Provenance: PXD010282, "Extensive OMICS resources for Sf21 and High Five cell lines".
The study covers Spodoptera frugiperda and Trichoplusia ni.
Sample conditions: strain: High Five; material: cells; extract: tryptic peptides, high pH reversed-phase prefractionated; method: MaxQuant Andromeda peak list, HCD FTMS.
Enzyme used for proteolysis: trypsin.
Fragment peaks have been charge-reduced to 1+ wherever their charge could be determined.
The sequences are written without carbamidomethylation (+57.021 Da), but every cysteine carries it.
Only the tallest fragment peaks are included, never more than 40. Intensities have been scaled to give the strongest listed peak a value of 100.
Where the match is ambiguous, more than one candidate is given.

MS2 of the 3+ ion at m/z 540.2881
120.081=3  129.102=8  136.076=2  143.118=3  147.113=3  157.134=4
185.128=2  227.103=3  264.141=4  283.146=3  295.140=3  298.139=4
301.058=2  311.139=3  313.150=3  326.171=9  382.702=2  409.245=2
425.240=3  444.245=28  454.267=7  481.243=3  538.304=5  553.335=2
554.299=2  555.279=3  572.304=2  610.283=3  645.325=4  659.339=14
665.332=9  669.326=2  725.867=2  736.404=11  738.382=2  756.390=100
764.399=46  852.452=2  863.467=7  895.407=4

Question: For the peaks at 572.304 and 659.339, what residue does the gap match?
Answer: Observed difference: 87.035. Matching residue: serine (S). Residue mass: 87.032.

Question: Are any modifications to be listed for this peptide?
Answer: The answer is no.

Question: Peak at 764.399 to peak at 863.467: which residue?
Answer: The gap amounts to 99.068; the matching residue is valine (V) at residue mass 99.068.

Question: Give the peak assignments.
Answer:
- 147.113: y1 +K
- 444.245: y4 +PAE
- 572.304: y5 +Q
- 659.339: y6 +S
- 756.390: y7 +P
- 311.139: b2 +FY
- 665.332: b5 +KPE
- 764.399: b6 +V
- 382.702: b6++
- 863.467: b7 +V
- 129.102: y1-H2O
- 554.299: y5-H2O
- 555.279: y5-NH3
- 738.382: y7-H2O
- 283.146: a2
- 736.404: a6
- 227.103: int PE
- 295.140: int PSQ-H2O
- 298.139: int PAE
- 313.150: int PSQ
- 326.171: int PEV
- 425.240: int PEVV
- 454.267: int KPEV
- 481.243: int PSQPA
- 610.283: int PSQPAE
- 120.081: Imm-F
- 136.076: Imm-Y

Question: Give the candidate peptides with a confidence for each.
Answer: FYKPEVVPSQPAEK
Confidence: very high, 99%
Alternatives: none in contention

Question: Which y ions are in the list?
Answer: y1, y4, y5, y6 and y7.

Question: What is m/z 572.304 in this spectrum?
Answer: m/z 572.304 represents y5, namely the last 5 residues (QPAEK), charge 1+.

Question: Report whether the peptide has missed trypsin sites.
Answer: None.